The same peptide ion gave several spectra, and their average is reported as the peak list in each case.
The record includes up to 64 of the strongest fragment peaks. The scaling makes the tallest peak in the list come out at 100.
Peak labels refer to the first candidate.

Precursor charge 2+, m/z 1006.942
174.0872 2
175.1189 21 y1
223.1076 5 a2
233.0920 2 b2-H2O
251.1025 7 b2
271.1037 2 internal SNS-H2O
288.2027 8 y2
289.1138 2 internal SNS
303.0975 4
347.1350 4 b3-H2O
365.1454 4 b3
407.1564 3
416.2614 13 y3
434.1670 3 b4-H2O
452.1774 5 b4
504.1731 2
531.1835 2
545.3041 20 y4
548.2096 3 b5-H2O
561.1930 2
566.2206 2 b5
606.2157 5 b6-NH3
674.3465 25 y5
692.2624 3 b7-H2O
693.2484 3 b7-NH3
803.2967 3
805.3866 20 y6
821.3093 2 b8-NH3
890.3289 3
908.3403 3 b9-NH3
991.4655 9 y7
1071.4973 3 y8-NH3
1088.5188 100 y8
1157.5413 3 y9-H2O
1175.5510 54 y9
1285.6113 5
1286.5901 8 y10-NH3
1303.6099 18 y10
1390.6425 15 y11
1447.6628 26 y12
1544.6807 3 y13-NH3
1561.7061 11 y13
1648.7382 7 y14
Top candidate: YSNSNGSQSPWMEEQIR
Posterior probability: 99%
Backbone bonds with an ion: 15 of 16
Protein: Protein SopA (sopA, P62556)
Protein positions: 304-320

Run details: The sample material stems from Escherichia coli. Method used for fragmentation: HCD.